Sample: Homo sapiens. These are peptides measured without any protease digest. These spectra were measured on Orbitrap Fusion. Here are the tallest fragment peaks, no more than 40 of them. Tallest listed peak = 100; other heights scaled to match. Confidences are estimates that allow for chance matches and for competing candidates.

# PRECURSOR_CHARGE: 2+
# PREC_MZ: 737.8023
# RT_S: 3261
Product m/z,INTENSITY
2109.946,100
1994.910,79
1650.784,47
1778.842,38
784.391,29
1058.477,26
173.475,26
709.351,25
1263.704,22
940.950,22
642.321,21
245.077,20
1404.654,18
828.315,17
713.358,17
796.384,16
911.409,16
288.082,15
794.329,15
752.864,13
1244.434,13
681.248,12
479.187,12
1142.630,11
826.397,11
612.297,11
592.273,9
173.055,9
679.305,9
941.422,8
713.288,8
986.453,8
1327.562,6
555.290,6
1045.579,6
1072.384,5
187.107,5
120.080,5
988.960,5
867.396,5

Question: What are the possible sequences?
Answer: GDDEFDSPHEDIV 0.99

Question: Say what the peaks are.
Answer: 120.080: imm. F, 173.055: b2, 288.082: b3, 612.297: y5, 709.351: y6, 796.384: y7, 911.409: y8, 1058.477: y9, 1244.434: b11

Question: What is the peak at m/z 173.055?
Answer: That's b2 at m/z 173.055, in other words the first 2 residues (GD), charge 1+.